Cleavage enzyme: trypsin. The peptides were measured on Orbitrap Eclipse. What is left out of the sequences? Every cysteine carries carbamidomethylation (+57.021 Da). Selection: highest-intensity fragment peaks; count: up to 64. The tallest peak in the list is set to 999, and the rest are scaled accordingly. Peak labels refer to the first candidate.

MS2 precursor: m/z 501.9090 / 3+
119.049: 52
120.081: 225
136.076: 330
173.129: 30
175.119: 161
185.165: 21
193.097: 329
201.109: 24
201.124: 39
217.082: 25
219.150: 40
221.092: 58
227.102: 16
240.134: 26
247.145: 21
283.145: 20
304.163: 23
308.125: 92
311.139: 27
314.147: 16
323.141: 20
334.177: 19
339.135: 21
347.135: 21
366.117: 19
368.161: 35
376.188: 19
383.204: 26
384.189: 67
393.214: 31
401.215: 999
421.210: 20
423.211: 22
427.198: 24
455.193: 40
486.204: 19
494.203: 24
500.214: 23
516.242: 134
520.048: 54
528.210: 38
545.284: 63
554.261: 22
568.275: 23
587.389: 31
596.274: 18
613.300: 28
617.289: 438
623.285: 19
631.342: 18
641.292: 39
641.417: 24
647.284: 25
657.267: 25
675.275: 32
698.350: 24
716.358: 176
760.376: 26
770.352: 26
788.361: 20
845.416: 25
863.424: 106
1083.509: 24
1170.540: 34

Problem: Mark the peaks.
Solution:
m/z 120.081: Imm-F
m/z 136.076: Imm-Y
m/z 173.129: int. IS-CO
m/z 175.119: y1
m/z 193.097: a2
m/z 201.109: y3(2+)
m/z 201.124: int. IS
m/z 217.082: int. TD
m/z 219.150: int. FV-CO
m/z 221.092: b2
m/z 227.102: int. PE
m/z 247.145: int. FV
m/z 283.145: int. YF-CO
m/z 304.163: y2
m/z 308.125: int. SGY
m/z 311.139: int. YF
m/z 334.177: b3
m/z 368.161: int. GYF
m/z 383.204: y3-H2O
m/z 384.189: y3-NH3
m/z 393.214: a4
m/z 401.215: y3
m/z 421.210: b4
m/z 423.211: y7-H2O(2+)
m/z 455.193: int. SGYF
m/z 516.242: y4
m/z 613.300: a6
m/z 617.289: y5
m/z 623.285: b6-H2O
m/z 641.292: b6
m/z 698.350: y6-H2O
m/z 716.358: y6
m/z 770.352: b7-H2O
m/z 788.361: b7
m/z 845.416: y7-H2O
m/z 863.424: y7
m/z 1083.509: y9
m/z 1170.540: y10

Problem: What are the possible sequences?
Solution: GYISGYFVTDPER (0.99)

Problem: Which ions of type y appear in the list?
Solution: y1, y2, y3, y4, y5, y6, y7, y9 and y10.

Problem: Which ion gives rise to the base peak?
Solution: At m/z 401.215 the ion is y3, which denotes the last 3 residues (PER), charge 1+.

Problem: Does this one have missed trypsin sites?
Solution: Missed cleavages: none.

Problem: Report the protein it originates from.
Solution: Chaperonin GroEL 2 (groEL2, P9WPE7), residues 196 to 208.